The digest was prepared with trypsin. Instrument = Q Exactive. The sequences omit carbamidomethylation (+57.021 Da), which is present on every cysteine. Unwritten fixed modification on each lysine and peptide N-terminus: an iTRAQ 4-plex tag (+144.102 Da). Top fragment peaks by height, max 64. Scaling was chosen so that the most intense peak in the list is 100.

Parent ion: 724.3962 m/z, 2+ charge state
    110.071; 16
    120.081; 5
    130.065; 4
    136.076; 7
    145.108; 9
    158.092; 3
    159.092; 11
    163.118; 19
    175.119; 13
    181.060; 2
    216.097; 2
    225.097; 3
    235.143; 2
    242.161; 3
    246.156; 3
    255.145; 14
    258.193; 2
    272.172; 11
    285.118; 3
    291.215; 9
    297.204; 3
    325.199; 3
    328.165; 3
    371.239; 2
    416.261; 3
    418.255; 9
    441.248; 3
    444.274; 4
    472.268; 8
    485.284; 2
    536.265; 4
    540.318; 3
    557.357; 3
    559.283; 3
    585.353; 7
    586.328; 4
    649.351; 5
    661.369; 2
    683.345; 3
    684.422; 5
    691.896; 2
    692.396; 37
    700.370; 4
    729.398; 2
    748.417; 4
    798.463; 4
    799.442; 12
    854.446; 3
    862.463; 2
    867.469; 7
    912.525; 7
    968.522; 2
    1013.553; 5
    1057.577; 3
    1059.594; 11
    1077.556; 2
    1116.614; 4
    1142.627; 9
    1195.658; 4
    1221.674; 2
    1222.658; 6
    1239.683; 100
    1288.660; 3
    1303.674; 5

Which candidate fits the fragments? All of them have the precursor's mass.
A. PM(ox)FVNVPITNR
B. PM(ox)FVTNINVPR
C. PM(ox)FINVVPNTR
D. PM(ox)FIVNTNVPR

Answer D: PM(ox)FIVNTNVPR.

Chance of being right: 0.99
What each peak is: y1 +R (175.119); y2 +P (272.172); y3 +V (371.239); y4 +N (485.284); y5 +T (586.328); y6 +N (700.370); y7 +V (799.442); y8 +I (912.525); y9 +F (1059.594); b1 +P (242.161); b3 +M(ox)F (536.265); b4 +I (649.351); b5 +V (748.417); b6 +N (862.463); b8 +TN (1077.556); y1-NH3 (158.092); y2-NH3 (255.145); y6-NH3 (683.345); y10-CH4SO (1142.627); b2-CH4SO (325.199); b3-CH4SO (472.268); b4-CH4SO (585.353); b5-CH4SO (684.422); b6-CH4SO (798.463); b8-CH4SO (1013.553); precursor-CH4SO++ (692.396); imm(F) (120.081); intact tag (145.108)